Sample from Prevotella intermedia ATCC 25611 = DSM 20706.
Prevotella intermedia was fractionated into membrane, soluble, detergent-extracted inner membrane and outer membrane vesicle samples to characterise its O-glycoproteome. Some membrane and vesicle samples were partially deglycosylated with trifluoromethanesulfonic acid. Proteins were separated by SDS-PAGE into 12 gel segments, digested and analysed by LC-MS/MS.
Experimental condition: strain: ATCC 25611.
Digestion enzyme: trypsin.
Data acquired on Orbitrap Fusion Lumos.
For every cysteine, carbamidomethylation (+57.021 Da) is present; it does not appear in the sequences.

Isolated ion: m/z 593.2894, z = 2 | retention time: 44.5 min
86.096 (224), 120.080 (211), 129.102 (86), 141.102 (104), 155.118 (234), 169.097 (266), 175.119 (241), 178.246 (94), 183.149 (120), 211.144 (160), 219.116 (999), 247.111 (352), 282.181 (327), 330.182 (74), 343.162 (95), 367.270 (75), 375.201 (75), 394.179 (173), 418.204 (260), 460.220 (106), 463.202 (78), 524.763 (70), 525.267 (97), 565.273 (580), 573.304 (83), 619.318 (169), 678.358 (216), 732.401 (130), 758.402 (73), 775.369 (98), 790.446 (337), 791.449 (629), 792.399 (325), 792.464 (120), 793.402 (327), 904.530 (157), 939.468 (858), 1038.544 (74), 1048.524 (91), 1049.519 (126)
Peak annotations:
  175.119 y1 +R
  418.204 y4 +GAD
  565.273 y5 +F
  678.358 y6 +I
  792.399 y7 +N
  939.468 y8 +F
  1038.544 y9 +V
  247.111 b2 +M[Oxidation]V
  394.179 b3 +F
  775.369 y7-17
  330.182 b3-64
  219.116 a2
  375.201 internal FNI
  86.096 immonium L/I
  120.080 immonium F
  793.402 y7 iso1
Shortlist:
* M[Oxidation]VFNIFGADR 0.99
Calculated monoisotopic mass: 1184.5648 Da
Precursor mass error: -0.5 ppm
Matched intensity: 57%
Observed mass: 1184.564 Da